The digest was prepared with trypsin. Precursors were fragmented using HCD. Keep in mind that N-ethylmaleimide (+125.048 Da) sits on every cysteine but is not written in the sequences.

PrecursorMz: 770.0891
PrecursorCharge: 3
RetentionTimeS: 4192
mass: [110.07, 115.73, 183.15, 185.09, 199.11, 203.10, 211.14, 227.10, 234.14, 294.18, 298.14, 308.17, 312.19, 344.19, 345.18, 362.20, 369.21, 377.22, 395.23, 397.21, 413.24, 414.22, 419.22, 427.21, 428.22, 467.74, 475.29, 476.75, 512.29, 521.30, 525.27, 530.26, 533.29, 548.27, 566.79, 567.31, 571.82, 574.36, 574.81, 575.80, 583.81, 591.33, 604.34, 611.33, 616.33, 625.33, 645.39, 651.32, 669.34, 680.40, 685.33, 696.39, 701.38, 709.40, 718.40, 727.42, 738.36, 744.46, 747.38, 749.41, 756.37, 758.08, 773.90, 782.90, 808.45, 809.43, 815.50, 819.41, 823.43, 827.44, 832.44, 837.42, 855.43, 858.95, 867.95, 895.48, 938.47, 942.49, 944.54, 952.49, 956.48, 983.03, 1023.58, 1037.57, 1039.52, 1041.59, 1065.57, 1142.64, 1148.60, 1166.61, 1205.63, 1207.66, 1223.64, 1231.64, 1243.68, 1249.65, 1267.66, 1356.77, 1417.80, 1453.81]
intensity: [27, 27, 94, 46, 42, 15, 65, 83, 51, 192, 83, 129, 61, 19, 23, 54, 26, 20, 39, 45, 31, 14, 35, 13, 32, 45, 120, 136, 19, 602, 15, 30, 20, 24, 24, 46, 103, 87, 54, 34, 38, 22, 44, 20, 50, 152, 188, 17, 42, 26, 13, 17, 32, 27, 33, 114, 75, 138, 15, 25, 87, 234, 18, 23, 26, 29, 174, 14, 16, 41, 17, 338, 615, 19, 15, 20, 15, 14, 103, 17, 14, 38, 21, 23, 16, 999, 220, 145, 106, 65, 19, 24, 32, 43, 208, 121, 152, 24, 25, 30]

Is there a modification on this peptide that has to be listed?
Modifications to report: none.

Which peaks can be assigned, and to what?
y(10) 1041.59, b(8) 855.43, y(10)++ 521.30, b(8)-H2O 837.42, b(10) 1065.57, y(12) 1243.68, int(PIT-H2O) 294.18, y(6) 645.39, y(8) 815.50, b(12) 1267.66, b(12)-H2O++ 625.33, y(11) 1142.64, y(7) 744.46, b(9)++ 476.75, b(3) 308.17, b(12)-H2O 1249.65, y(4) 475.29, y(14)++ 727.42, b(11)-H2O 1148.60, y(9) 944.54, y(11)++ 571.82, int(PI-CO) 183.15, y(5) 574.36, b(7) 756.37, int(PE) 227.10, int(PEA) 298.14, b(7)-H2O 738.36, b(11) 1166.61, int(PI) 211.14, int(PIT) 312.19, y(3) 362.20, b(11)-H2O++ 574.81, y(2) 234.14, int(TT-H2O) 185.09, int(PEAVAV) 567.31, b(9)-H2O++ 467.74, int(PEAV) 397.21, int(PT) 199.11, b(6) 669.34, a(8) 827.44, b(11)++ 583.81, b(8)-H2O++ 419.22, y(14)-H2O++ 718.40, b(8)++ 428.22, int(PITT) 413.24, y(14) 1453.81, Imm-H 110.07, y(13) 1356.77, int(PTYSV) 548.27, y(3)-NH3 345.18, a(10) 1037.57, b(15)++ 782.90, y(10)-H2O 1023.58, b(10)++ 533.29, y(3)-H2O 344.19, y(10)-H2O++ 512.29, b(17)-H2O++ 858.95, b(15)-H2O++ 773.90, b(9) 952.49, b(16)++ 832.44, b(6)-H2O 651.32, b(16)-H2O++ 823.43, b(14)++ 747.38, int(TT) 203.10, b(17)++ 867.95

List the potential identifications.
VAHPTYSVPITTPEAVAVLQSK
Match confidence: 99%

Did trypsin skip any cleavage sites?
No.

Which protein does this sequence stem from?
Fatty acid synthase subunit alpha (RHTO0S_04e08944g, A0A061AYE7, Rhodotorula toruloides), residues 247 to 268 (other genes whose proteins hold it: 1).

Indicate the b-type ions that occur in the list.
b3, b6, b7, b8, b9, b10, b11, b12, b14, b15, b16 and b17.

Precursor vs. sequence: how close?
Calc. m/z 770.0898, error -0.9 ppm.